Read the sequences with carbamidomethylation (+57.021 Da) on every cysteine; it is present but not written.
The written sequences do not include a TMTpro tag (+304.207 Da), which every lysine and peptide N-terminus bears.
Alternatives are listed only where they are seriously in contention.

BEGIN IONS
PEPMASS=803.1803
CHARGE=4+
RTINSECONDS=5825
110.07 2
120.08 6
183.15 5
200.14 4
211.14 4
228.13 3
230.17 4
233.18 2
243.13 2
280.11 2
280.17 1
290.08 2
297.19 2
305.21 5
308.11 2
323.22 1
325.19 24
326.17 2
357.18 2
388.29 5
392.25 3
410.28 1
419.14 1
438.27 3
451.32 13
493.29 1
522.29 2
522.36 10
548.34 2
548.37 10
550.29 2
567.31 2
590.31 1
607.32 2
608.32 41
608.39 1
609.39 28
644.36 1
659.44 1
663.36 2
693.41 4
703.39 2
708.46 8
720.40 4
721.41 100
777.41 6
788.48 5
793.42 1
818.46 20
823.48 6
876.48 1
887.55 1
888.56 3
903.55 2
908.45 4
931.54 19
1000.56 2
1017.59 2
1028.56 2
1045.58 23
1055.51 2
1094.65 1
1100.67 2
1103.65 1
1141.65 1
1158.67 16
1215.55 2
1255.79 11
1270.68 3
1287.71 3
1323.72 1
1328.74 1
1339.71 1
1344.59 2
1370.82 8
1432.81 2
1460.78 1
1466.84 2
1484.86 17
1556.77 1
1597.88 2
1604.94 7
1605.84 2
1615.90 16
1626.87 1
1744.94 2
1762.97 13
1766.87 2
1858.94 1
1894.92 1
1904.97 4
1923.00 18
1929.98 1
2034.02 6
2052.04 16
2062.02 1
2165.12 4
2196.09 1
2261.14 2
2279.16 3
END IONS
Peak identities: 451.32: y1, 522.36: y2, 609.39: y3, 708.46: y4, 823.48: y5, 1255.79: y6, 1370.82: y7, 1484.86: y8, 1615.90: y9, 1762.97: y10, 1923.00: y11, 2052.04: y12, 2165.12: y13, 2279.16: y14, 392.25: b1, 493.29: b2, 608.32: b3, 721.41: b4, 818.46: b5, 931.54: b6, 1045.58: b7, 1158.67: b8, 1287.71: b9, 1466.84: y8-H2O, 1597.88: y9-H2O, 1744.94: y10-H2O, 1904.97: y11-H2O, 2034.02: y12-H2O, 2261.14: y14-H2O, 590.31: b3-H2O, 703.39: b4-H2O, 1028.56: b7-NH3, 1141.65: b8-NH3, 1270.68: b9-NH3, 693.41: a4, 903.55: a6, 1017.59: a7, 183.15: LP-CO internal, 200.14: LN-CO internal, 211.14: LP internal, 228.13: LN internal, 243.13: IE internal, 280.11: CF-CO internal, 290.08: EC internal, 308.11: CF internal, 325.19: PLN internal, 326.17: DLP internal, 357.18: NIE internal, 438.27: LPLN internal, 548.34: DK internal, 567.31: PLNIE internal, 663.36: DKD internal, 777.41: NDKD internal, 793.42: MNDK internal, 120.08: Imm-F, 305.21: whole tag
Candidate sequences:
  STDLPLNIECFMNDKDVSAK (firm)
Formula: C121[13C]21H232N28[15N]6O44S2; Error: -0.3 ppm; Explained intensity: 84%; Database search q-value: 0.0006; Protein: Heat shock protein 105 kDa (Hsph1, Q66HA8); Protein positions: 281-300; Protein's organism: Rattus norvegicus; Termini: one end was not made by the enzyme; Residues the ladder does not order: none

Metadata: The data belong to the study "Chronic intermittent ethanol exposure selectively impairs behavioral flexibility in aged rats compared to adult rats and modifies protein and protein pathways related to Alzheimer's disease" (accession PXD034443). Source species: Rattus norvegicus. The sample: material: hippocampus; time: young adult (8 weeks old at start); tmt mix: ethanol gavage and water gavage rats; fraction: 5. Peptides were produced with trypsin as the protease. The experiment used Q Exactive HF as its mass spectrometer.